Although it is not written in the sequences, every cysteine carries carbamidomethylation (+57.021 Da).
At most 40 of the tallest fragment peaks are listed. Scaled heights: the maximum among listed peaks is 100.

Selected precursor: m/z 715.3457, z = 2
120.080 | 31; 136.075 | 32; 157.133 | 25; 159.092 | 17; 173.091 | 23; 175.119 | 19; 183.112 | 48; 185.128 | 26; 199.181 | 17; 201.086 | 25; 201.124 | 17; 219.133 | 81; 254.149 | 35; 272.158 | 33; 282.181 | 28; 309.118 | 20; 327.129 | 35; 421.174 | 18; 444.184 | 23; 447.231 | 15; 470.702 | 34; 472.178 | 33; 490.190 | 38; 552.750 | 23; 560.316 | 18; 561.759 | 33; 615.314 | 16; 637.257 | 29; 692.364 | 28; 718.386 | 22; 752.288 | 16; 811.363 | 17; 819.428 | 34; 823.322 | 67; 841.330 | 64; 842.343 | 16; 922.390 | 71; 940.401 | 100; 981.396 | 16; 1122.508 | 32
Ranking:
- EAGSYFDAVISAIS | probable, 90%
Theoretical neutral mass: 1428.6773 Da; Precursor mass error: -0.3 ppm; Precursor neutral mass: 1428.677 Da
What each peak is:
mz,ion
120.080,F immonium
136.075,Y immonium
157.133,int(AI-CO)
173.091,a2
185.128,int(AI)
201.086,b2
201.124,y2-H2O
219.133,y2
272.158,y3-H2O
327.129,b4-H2O
490.190,b5-H2O
637.257,b6-H2O
752.288,b7-H2O
823.322,b8-H2O
841.330,b8
922.390,b9-H2O
940.401,b9
1122.508,b11-H2O

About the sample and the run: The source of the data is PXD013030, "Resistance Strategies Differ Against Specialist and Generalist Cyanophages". The sample: organism: Synechococcus; treatment: cyanophage infection. The peptides come from proteins digested with trypsin. Acquisition: HCD on Q Exactive.